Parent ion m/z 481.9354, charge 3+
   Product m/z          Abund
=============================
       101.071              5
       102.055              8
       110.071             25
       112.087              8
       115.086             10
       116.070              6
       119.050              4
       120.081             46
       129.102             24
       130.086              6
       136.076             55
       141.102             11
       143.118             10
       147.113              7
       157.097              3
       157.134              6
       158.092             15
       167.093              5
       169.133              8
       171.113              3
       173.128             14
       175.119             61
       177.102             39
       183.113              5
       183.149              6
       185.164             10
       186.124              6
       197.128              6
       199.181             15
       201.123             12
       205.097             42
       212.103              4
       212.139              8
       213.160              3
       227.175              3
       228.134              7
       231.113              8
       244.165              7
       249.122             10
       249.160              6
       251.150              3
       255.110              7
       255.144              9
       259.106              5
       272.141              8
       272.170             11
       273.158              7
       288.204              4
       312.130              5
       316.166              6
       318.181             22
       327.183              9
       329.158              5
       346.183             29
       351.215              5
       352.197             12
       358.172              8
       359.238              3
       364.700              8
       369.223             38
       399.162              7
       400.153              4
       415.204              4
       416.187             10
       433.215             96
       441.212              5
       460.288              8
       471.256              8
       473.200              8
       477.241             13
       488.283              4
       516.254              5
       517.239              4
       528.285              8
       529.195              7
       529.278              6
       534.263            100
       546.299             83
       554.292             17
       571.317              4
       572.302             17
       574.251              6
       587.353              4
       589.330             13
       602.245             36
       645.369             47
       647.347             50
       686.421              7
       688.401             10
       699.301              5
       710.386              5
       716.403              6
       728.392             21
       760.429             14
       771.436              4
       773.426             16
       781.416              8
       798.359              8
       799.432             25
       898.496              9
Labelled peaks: 175.119 (y1+ +R); 346.183 (y3+ +GN); 433.215 (y4+ +S); 546.299 (y5+ +L); 645.369 (y6+ +V); 716.403 (y7+ +A); 773.426 (y8+ +G); 186.124 (b1+ +[+57.0215]-K); 358.172 (b3+ +GD); 471.256 (b4+ +L); 572.302 (b5+ +T); 728.392 (b7+ +VG); 364.700 (b7++); 799.432 (b8+ +A); 898.496 (b9+ +V); 158.092 (y1-NH3+); 329.158 (y3-NH3+); 415.204 (y4-H2O+); 416.187 (y4-NH3+); 528.285 (y5-H2O+); 554.292 (b5-H2O+); 327.183 (b6-H2O++); 710.386 (b7-H2O+); 781.416 (b8-H2O+); 771.436 (a8+); 228.134 (int(VGA)); 112.087 (Imm-R-NH3)
Putative IDs:
1. [+57.0215]-KGDLTVGAVLSGNR	45%
2. KGD[+57.0215]LTVGAVLSGNR	30%
3. K[+57.0215]GDLTVGAVLSGNR	10%
Too few site-determining ions to place the modification firmly.
Organism: Escherichia coli

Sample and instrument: The sample was taken from Escherichia coli. Proteins were subjected to digestion with trypsin. These are HCD spectra acquired on Q Exactive.